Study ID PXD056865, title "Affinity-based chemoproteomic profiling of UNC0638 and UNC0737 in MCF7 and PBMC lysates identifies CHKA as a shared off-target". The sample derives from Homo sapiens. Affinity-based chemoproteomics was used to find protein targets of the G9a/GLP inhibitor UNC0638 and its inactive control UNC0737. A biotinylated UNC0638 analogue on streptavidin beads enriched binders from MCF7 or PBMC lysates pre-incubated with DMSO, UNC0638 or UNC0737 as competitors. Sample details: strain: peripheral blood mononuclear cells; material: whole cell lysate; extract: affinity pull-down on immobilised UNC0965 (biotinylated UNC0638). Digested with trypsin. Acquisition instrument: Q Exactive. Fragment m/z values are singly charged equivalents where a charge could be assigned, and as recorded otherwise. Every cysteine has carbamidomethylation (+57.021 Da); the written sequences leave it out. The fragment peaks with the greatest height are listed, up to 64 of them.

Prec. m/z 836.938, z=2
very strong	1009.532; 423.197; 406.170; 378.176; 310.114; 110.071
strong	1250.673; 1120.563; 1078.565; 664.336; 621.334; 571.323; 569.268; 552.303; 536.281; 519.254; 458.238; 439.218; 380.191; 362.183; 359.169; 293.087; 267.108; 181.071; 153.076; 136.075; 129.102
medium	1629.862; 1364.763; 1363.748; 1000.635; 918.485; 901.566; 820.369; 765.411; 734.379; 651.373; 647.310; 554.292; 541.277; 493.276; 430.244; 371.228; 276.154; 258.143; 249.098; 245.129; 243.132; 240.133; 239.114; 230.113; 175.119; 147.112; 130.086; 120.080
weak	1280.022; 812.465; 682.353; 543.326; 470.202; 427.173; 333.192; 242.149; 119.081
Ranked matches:
#1 [+43.0058]-HELLQPFNVLYEK 90%
Modified residues: carbamylation on the N-terminus | Elemental formula: C78H117N19O22 | Share of listed intensity explained: 63% | Backbone bonds with an ion: 11 of 12 | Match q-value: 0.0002 | Organism: Homo sapiens | Neutral mass: 1671.861 Da | Residues whose order the peaks leave open: P6-F7
Ions assigned: 1009.532 [y8]; 310.114 [b2]; 110.071 [immonium H]; 423.197 [b3]; 181.071 [b1]; 1120.563 [y9-NH3]; 359.169 [internal PFN]; 153.076 [a1]; 458.238 [internal PFNV]; 552.303 [y4]; 536.281 [b4]; 439.218 [y3]; 571.323 [internal PFNVL]; 136.075 [immonium Y]; 1250.673 [y10]; 664.336 [b5]; 129.102 [y1-H2O]; 258.143 [y2-H2O]; 276.154 [y2]; 147.112 [y1]; 647.310 [b5-NH3]; 765.411 [y6]; 1363.748 [y11]; 243.132 [internal EL]; 130.086 [y1-NH3]; 120.080 [immonium F]; 651.373 [y5]; 245.129 [internal PF]; 734.379 [internal PFNVLY]; 242.149 [internal LQ]